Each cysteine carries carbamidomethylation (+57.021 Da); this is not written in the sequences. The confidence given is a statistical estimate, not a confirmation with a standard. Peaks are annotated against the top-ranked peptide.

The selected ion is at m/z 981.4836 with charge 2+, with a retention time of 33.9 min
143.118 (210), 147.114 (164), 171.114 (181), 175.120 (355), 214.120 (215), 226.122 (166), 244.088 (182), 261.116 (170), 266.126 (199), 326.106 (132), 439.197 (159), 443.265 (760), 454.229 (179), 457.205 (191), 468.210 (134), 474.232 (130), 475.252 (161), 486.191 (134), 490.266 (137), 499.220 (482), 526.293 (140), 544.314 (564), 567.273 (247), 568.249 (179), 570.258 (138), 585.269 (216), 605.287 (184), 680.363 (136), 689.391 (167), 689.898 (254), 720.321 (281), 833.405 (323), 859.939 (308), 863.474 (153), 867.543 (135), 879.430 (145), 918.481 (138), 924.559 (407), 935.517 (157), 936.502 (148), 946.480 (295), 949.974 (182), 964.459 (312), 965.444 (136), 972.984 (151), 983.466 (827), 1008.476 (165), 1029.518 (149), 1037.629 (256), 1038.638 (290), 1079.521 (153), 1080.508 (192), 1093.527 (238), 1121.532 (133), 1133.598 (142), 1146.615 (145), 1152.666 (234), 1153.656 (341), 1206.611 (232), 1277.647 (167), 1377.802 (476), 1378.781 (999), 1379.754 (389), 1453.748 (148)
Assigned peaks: b5-H2O 605.287 | y1 147.114 | y5 475.252 | y11 1079.521 | y9 965.444 | y9-H2O^2 474.232
Peptide: M(+15.99)PHQLFIGGEFVDAEGAK, toss-up, 60%; or another sequence or form, toss-up, 40%
Neutral mass: 1960.953 Da
Probably co-isolated: VNAGDQPGADLGPLITPQAK, charge 2, m/z 981.53; its peaks: b2 214.120 | y4 443.265 | b5 457.205 | y10 1037.629 | y11 1152.666

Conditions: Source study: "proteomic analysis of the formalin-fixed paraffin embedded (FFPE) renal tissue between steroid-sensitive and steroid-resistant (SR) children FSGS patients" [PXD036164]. Sample from Homo sapiens. Sample conditions: material: kidney biopsy, formalin-fixed paraffin-embedded; clinical group: focal segmental glomerulosclerosis (children). Enzymatic digestion was performed using trypsin. Measured on Q Exactive HF (HCD).